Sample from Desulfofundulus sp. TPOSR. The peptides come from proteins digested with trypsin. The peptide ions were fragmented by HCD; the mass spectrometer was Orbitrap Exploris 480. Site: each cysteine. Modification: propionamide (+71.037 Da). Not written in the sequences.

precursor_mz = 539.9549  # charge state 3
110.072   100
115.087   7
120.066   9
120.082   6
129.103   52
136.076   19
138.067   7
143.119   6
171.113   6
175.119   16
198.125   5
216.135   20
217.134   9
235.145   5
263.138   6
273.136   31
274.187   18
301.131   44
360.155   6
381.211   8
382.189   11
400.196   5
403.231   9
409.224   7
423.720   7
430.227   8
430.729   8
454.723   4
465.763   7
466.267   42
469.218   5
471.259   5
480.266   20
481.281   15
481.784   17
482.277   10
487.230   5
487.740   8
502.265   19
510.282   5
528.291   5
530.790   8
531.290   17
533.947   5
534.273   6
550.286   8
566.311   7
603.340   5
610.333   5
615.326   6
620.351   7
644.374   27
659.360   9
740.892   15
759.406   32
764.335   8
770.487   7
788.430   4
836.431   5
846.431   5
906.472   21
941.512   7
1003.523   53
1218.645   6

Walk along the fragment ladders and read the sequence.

The neutral mass calculated from the precursor m/z 539.9549 and charge 3+ is 1616.843 Da.

For the y series, read from the C-terminus and start from water plus a proton (19.018):
y1 175.119: +156.101 = R
y2 274.187: +99.068 = V
y3 403.231: +129.044 = E
y4 531.290: +128.059 = Q
y5 644.374: +113.084 = L/I
y6 759.406: +115.032 = D
y7 906.472: +147.066 = F
y8 1003.523: +97.051 = P
y10 1218.645: +215.122 = perhaps K + S (order unknown)
From the last y ion to the intact peptide (MH+): 399.21 = a gap (residues unknown)

b ladder from the N-terminus, baseline proton = 1.007:
b2 301.131: +300.124 = perhaps H + Y, or N + W (order unknown)
b3 400.196: +99.065 = V
b4 487.230: +87.034 = S
b5 615.326: +128.096 = K

The steps fix [300.124]VSKPFDLQEVR, where a mass stands for residues that they leave open. L = Leu or Ile.

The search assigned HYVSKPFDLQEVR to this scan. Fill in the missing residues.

- HY: calculated 300.122, observed 300.124
Total: 1616.831 Da calculated, 1616.843 Da from the precursor.

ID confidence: 0.99
Ion assignments: imm H 110.072, imm F 120.082, imm Y 136.076, y1 175.119, internal SK-H2O 198.125, internal SK 216.135, internal YV-CO 235.145, internal YV 263.138, a2 273.136, y2 274.187, b2 301.131, internal PFD 360.155, b3-H2O 382.189, b3 400.196, y3 403.231, b7²⁺ 430.227, b7²⁺ 13C 430.729, b4-H2O 469.218, b4 487.230, b8²⁺ 487.740, y8²⁺ 502.265, y4 531.290, p-H2O³⁺ 533.947, p-NH3³⁺ 534.273, y9²⁺ 566.311, b5 615.326, y5 644.374, y11²⁺ 659.360, y12²⁺ 740.892, y6 759.406, y7 906.472, y8 1003.523, y10 1218.645